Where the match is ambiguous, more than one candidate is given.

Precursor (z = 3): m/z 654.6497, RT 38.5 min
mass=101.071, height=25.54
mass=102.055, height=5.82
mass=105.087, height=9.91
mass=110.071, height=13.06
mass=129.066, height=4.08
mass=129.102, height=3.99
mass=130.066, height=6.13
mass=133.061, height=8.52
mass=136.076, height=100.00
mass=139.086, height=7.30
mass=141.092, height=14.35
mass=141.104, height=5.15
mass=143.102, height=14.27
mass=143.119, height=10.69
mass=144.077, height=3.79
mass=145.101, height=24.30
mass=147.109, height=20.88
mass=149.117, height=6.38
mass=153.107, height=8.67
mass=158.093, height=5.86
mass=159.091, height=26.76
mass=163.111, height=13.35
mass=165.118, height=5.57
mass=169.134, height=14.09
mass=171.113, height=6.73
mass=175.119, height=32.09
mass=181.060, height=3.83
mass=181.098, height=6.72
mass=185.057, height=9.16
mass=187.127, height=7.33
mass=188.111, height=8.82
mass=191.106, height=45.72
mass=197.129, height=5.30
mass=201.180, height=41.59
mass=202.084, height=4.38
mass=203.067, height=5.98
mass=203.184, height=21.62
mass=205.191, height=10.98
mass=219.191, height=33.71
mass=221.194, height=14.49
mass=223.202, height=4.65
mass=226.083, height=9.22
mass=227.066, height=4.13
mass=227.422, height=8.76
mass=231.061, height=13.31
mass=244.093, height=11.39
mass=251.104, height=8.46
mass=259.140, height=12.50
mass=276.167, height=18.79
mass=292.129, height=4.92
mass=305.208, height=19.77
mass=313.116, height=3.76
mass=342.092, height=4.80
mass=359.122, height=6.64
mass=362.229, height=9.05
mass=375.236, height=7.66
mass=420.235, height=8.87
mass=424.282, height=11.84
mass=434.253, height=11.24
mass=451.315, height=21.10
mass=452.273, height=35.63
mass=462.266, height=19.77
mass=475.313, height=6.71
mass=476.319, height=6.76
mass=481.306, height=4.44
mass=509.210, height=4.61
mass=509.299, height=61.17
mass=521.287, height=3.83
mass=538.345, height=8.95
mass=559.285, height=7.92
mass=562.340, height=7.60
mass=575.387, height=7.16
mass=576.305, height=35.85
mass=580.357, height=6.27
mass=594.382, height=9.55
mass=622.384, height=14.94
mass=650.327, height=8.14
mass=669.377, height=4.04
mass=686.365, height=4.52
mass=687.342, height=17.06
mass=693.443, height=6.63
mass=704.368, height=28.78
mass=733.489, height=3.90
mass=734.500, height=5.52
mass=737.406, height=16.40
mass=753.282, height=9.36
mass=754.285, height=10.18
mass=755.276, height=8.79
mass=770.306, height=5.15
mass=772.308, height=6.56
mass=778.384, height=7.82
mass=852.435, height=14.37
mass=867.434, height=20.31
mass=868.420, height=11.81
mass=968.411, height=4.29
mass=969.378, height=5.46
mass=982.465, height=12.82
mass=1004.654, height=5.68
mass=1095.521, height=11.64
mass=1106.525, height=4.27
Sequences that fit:
- (+304.21)-FGIDDQDYQNSVTR [confident, 99%]
PTMs: an iTRAQ 8-plex tag on the N-terminus
Calculated mass: 1960.9433 Da
Precursor error: -8.2 ppm
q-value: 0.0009
Order not shown by the fragments: none
Interpreted peaks: y(1) 175.119; y(2) 276.167; y(3) 375.236; y(4) 462.266; y(5) 576.305; y(6) 704.368; y(7) 867.434; y(8) 982.465; b(1) 452.273; b(2) 509.299; b(3) 622.384; b(4) 737.406; b(5) 852.435; b(7) 1095.521; y(1)-NH3 158.093; y(2)-NH3 259.140; y(5)-NH3 559.285; y(6)-H2O 686.365; y(6)-NH3 687.342; a(1) 424.282; a(2) 481.306; a(3) 594.382; int. DDQ 359.122; imm(Q) 101.071; imm(Y) 136.076

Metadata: The sample was obtained from Capra hircus. Conditions of this sample: strain: Anhui white goat; material: ovary; itraq mix: prepubertal and pubertal ovaries. Peptides were generated by digestion with trypsin. The data come from Q Exactive HF.